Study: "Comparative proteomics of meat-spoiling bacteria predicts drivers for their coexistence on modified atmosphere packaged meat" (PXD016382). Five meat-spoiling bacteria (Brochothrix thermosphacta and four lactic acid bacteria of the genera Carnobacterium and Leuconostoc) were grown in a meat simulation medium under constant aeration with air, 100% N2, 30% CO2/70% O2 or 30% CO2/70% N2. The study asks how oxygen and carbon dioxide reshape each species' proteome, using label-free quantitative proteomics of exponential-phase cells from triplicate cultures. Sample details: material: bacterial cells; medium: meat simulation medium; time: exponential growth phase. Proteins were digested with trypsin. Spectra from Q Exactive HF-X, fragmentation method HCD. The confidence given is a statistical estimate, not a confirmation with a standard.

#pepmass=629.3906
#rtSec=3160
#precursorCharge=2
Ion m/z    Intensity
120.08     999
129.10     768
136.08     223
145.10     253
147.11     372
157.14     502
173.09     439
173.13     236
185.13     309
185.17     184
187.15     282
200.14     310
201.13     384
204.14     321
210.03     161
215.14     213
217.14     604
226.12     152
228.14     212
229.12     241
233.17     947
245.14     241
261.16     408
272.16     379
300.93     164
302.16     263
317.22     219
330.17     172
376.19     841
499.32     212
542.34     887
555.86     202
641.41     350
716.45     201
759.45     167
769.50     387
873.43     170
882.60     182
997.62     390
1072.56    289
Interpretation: FLDIKVPQLGK
Probability correct: 0.99
Share of listed intensity explained: 59%
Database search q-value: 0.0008
Source protein: Formate--tetrahydrofolate ligase (fhs, A0A2X0RNJ5)
Location: 312-322
Observed mass: 1256.767 Da
Residues the ladder does not order: P7-Q8
Ions assigned: 147.11 -> y1, 204.14 -> y2, 317.22 -> y3, 542.34 -> y5, 641.41 -> y6, 769.50 -> y7, 882.60 -> y8, 997.62 -> y9, 499.32 -> y9 2+, 555.86 -> y10 2+, 261.16 -> b2, 376.19 -> b3, 716.45 -> b6, 129.10 -> y1-H2O, 233.17 -> a2, 201.13 -> int(LD-CO), 226.12 -> int(PQ), 229.12 -> int(LD), 120.08 -> imm. F